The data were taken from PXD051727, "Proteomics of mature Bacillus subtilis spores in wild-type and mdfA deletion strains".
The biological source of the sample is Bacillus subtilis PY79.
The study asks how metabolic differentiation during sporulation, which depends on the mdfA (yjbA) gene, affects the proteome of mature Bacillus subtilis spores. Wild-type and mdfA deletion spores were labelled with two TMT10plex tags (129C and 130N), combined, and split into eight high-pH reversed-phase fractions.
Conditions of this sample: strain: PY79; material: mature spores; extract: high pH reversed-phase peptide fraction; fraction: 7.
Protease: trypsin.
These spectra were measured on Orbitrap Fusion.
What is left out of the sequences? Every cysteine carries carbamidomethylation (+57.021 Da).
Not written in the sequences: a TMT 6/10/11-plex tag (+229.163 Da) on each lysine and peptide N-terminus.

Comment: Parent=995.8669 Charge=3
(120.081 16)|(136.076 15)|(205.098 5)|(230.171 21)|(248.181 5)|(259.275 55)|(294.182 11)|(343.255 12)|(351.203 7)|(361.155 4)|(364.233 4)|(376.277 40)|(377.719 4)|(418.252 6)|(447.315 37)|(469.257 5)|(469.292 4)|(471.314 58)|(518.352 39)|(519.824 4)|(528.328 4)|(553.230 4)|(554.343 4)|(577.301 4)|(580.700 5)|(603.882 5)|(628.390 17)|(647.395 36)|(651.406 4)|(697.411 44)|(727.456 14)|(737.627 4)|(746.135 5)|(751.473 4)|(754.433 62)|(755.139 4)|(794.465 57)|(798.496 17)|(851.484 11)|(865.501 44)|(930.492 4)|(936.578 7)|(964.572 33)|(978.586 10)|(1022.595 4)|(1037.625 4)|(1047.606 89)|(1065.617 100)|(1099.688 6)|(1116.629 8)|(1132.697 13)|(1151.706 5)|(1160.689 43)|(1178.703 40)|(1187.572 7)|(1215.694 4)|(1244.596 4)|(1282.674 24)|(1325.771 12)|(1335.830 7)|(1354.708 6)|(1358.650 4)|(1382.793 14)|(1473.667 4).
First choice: LQPEGPLTLFGYSAGCSLAFEAAK (95%)
Mods: only the fixed ones
Bond coverage: 18 of 23
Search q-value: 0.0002
Protein match: Surfactin synthase subunit 3 (srfAC, Q08787)
Position in protein: 1108-1131
Residues the ladder does not order: P3-E4, Y12-A14, G15-S17
Peaks accounted for: 376.277 -> y1, 447.315 -> y2, 518.352 -> y3, 647.395 -> y4, 794.465 -> y5, 865.501 -> y6, 978.586 -> y7, 1282.674 -> y10, 343.255 -> b1, 471.314 -> b2, 697.411 -> b4, 754.433 -> b5, 851.484 -> b6, 964.572 -> b7, 1065.617 -> b8, 1178.703 -> b9, 1325.771 -> b10, 1382.793 -> b11, 1047.606 -> b8-H2O, 1160.689 -> b9-H2O, 936.578 -> a7, 1037.625 -> a8, 205.098 -> internal FG, 361.155 -> internal CSL, 120.081 -> imm F, 136.076 -> imm Y, 230.171 -> intact tag